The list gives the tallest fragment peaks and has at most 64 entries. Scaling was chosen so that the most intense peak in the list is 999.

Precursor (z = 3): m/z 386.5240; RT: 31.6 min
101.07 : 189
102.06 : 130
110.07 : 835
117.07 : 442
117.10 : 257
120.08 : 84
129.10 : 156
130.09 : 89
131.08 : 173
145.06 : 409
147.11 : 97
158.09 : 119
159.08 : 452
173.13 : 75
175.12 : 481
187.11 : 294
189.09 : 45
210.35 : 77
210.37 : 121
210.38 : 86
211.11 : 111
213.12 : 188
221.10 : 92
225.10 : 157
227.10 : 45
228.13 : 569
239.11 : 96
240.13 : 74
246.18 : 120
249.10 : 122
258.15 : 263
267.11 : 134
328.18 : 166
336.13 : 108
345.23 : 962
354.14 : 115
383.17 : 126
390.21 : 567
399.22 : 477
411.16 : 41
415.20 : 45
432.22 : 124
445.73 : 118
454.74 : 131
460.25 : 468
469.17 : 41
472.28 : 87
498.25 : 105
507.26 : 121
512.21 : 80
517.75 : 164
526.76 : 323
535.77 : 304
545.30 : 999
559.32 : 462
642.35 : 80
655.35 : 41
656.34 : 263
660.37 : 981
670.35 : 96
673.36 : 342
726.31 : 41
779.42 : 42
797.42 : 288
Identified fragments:
102.06 imm E
110.07 imm H
117.07 a2
145.06 b2
158.09 y1-NH3
175.12 y1
221.10 internal HT-H2O
239.11 internal HT
249.10 internal EH-H2O
267.11 internal EH
336.13 internal SEH-H2O
345.23 y3
354.14 internal SEH
390.21 y7-H2O^2
399.22 y7^2
411.16 internal GSEH
454.74 y8-H2O^2
460.25 y4
498.25 y9-H2O^2
507.26 y9^2
526.76 y10-H2O^2
535.77 y10^2
559.32 y5
642.35 y6-H2O
660.37 y6
779.42 y7-H2O
797.42 y7
Peptide: SGSEHTVDGIR
Match confidence: 0.99
Mass error: +2.5 ppm
Cleavages seen: 8 of 10
Precursor neutral mass: 1156.550 Da

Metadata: The sample derives from Homo sapiens. Sample details: material: stimulated saliva; extract: LysC and trypsin digest; method: nano-LC C18 reversed phase, Q Exactive HF, top12 DDA HCD. Frag. method: HCD.